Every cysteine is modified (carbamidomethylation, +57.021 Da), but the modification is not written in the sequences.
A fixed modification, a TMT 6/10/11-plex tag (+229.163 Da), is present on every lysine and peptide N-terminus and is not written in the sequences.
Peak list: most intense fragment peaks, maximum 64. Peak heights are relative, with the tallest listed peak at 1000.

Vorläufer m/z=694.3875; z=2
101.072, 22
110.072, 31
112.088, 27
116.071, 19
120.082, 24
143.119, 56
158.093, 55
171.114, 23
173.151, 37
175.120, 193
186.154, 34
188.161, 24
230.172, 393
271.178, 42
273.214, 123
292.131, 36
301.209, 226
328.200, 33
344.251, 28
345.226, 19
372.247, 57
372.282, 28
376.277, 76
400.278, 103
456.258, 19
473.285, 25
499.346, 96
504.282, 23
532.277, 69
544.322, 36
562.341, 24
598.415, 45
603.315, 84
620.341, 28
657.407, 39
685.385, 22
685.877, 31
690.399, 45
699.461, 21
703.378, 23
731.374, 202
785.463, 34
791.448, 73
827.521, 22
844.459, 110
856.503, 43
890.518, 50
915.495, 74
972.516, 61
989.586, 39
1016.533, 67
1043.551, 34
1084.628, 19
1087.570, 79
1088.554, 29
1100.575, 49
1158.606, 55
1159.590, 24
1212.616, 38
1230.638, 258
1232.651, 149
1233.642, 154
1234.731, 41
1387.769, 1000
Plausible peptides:
1) AACAQLAGAGIR: 99%
PTMs: only the fixed ones | Chemical formula: C55[13C]4H103N18[15N]O17S | Backbone bonds with an ion: 11 of 11 | Protein: Pyridoxine 5'-phosphate synthase (pdxJ, Q0K8N6) | Protein's organism: Cupriavidus necator
What each peak is: y1 +R = 175.120 | y3 +GI = 345.226 | y5 +GA = 473.285 | y6 +A = 544.322 | y7 +L = 657.407 | y8 +Q = 785.463 | y9 +A = 856.503 | y10 +C = 1016.533 | y11 +A = 1087.570 | b1 +A = 301.209 | b2 +A = 372.247 | b3 +C = 532.277 | b4 +A = 603.315 | b5 +Q = 731.374 | b6 +L = 844.459 | b7 +A = 915.495 | b8 +G = 972.516 | b9 +A = 1043.551 | b10 +G = 1100.575 | y1-NH3 = 158.093 | y2-NH3 = 271.178 | y3-NH3 = 328.200 | y5-NH3 = 456.258 | a1 = 273.214 | a2 = 344.251 | a3 = 504.282 | a5 = 703.378 | parent-H2O 2+ = 685.385 | parent-NH3 2+ = 685.877 | parent = 1387.769 | immonium Q = 101.072 | immonium R-NH3 = 112.088 | tag ion = 230.172

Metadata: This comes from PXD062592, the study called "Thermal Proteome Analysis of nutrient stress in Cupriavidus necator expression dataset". The material is from Cupriavidus necator H16. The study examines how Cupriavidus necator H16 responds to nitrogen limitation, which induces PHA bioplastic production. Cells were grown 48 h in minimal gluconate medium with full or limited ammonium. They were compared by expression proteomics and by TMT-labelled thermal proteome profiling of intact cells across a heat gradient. Experimental condition: strain: H16; material: cells. Proteins were cut into peptides with trypsin. The instrument in this experiment was Q Exactive. The software merged each recognised isotope cluster into one peak at charge 1.